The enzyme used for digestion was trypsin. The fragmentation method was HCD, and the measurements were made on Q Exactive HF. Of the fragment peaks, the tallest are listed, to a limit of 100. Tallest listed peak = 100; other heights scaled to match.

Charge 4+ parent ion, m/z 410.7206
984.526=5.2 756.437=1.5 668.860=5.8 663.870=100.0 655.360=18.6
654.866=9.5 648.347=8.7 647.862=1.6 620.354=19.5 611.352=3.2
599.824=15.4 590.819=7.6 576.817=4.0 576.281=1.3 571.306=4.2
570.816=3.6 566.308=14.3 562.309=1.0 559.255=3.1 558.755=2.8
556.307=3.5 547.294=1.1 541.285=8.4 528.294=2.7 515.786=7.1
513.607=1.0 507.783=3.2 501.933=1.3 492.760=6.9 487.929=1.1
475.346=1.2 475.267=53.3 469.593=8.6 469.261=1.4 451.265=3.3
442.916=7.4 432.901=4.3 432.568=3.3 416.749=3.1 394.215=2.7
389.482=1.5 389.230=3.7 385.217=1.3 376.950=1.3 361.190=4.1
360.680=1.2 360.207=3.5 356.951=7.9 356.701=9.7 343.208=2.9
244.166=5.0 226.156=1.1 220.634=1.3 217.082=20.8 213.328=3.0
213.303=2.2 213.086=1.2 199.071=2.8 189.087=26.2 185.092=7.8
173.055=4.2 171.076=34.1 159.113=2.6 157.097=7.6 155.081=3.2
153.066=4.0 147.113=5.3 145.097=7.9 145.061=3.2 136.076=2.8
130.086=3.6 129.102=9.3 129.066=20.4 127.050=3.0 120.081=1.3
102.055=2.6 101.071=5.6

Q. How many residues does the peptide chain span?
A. Residues: 14.

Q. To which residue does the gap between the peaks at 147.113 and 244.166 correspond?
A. Spacing 97.053 -> proline (P), residue mass 97.053.

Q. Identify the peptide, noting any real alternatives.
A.
* TDPSVRPMQERVPK: high

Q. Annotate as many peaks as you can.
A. 663.870 y11++, 475.267 y12+++, 189.087 a2, 217.082 b2, 620.354 y10++, 655.360 y11-NH3++, 356.701 y12++++, 654.866 y11-H2O++, 129.102 y1-H2O, 356.951 y12++++ isotope, 185.092 PS internal, 157.097 PS-CO internal, 442.916 y11+++, 101.071 immonium Q, 147.113 y1, 984.526 y8, 244.166 y2, 130.086 y1-NH3, 570.816 y9++, 611.352 y5-NH3, 343.208 SVR internal, 199.071 b2-H2O, 102.055 immonium E, 756.437 y6, 385.217 ERV internal, 213.086 DP internal, 226.156 y2-H2O, 547.294 prec+++, 513.607 y13+++, 562.309 y9-NH3++